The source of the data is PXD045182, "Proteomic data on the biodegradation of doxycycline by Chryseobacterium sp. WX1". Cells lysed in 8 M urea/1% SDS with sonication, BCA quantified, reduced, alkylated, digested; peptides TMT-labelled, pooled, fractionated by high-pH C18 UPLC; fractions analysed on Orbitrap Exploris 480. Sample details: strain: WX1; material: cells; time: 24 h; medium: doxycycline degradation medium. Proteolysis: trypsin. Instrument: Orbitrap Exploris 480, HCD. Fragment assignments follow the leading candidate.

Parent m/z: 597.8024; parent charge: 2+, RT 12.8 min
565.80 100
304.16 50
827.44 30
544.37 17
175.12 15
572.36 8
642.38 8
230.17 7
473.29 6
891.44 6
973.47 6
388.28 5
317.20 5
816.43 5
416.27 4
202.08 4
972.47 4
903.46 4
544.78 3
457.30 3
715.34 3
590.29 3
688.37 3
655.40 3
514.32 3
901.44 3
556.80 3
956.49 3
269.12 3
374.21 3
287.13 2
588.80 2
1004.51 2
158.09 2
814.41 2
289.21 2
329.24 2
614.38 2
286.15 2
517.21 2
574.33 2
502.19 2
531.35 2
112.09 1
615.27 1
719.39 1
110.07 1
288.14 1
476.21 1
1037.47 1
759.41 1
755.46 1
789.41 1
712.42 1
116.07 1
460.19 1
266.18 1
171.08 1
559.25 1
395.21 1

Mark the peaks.
immonium R-NH3 112.09
y1-NH3+ 158.09
y1+ 175.12
cleaved tag 230.17
y2-H2O+ 286.15
y2-NH3+ 287.13
a1+ 289.21
y2+ 304.16
b1+ 317.20
a2+ 388.28
b2+ 416.27
b3+ 473.29
y4+ 476.21
a4+ 544.37
y5-CH4SO+ 559.25
precursor-CH4SO++ 565.80
b4+ 572.36
precursor-H2O++ 588.80
b5-CH4SO+ 655.40
b6-CH4SO+ 712.42
y7-CH4SO+ 715.34
b5+ 719.39
y8-CH4SO+ 814.41
b7-CH4SO+ 827.44
b7+ 891.44
b8-CH4SO+ 956.49

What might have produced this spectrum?
(tmt)-SVGVM(ox)GDER
Probability correct: 99%